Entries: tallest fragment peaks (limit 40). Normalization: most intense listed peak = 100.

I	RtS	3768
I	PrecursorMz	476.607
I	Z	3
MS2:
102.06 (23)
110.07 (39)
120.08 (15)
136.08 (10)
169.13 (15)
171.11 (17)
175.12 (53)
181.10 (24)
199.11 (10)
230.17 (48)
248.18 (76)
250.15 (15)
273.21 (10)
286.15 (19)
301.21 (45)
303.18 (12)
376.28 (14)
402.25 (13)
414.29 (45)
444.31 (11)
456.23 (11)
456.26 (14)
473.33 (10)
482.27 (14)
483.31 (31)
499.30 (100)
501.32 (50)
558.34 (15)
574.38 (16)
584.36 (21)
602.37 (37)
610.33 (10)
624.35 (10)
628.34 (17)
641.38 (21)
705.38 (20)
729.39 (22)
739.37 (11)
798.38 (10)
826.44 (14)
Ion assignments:
* 175.12 = y1
* 303.18 = y2
* 402.25 = y3
* 499.30 = y4
* 250.15 = y4++
* 628.34 = y5
* 729.39 = y6
* 826.44 = y7
* 301.21 = b1
* 414.29 = b2
* 501.32 = b3
* 602.37 = b4
* 286.15 = y2-NH3
* 482.27 = y4-NH3
* 610.33 = y5-H2O
* 483.31 = b3-H2O
* 584.36 = b4-H2O
* 273.21 = a1
* 473.33 = a3
* 574.38 = a4
* 171.11 = internal-TP-CO
* 181.10 = internal-TP-H2O
* 199.11 = internal-TP
* 102.06 = imm(E)
* 230.17 = tag ion
Top hit: [TMT6plex]-ALSTPTEPVQR (very strong, 99%)
Formula: C59[13C]4H107N16[15N]O20
Calculated monoisotopic mass: 1426.7983 Da
Intensity explained: 70%
Backbone bonds with an ion: 10 of 10
Protein match: Proteasome subunit beta type-10 (Psmb10, O35955)
Measured neutral mass: 1426.799 Da
Order not fixed by the main ion series: none

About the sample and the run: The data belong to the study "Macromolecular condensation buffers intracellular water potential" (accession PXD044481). Sample origin: Mus musculus. Sample details: material: primary lung fibroblasts; tmt channels: control, hypoosmotic, hyperosmotic, low temperature, high temperature (duplicates) mixed in one run. Proteins were proteolysed with trypsin. Fragmentation was carried out by HCD, with Q Exactive as the instrument.